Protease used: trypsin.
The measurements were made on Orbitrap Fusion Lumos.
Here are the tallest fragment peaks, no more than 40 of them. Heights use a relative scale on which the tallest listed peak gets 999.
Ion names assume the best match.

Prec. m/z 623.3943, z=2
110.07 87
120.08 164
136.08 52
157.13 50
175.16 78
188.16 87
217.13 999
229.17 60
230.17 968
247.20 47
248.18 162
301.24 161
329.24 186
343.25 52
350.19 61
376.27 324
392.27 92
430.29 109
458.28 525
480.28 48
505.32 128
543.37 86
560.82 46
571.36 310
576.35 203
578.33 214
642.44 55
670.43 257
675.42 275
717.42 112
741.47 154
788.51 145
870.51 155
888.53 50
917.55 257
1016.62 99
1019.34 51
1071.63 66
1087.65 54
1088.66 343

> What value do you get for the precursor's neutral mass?
Take the m/z, subtract 1.00728, multiply what remains by 2, and you get 1244.774 Da.

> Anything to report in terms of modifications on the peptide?
Yes, the peptide bears a TMT 6/10/11-plex tag on the N-terminus and a TMT 6/10/11-plex tag on K7.

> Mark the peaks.
y1 +K[TMT6plex] 376.27
y2 +E 505.32
y3 +A 576.35
y4 +V 675.42
y5 +I 788.51
y6 +E 917.55
b1 +[TMT6plex]-V 329.24
b2 +E 458.28
b3 +I 571.36
b4 +V 670.43
b5 +A 741.47
b6 +E 870.51
a1 301.24
a2 430.29
a3 543.37
a4 642.44
whole tag 230.17

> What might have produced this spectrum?
[TMT6plex]-VEIVAEK[TMT6plex] - 0.99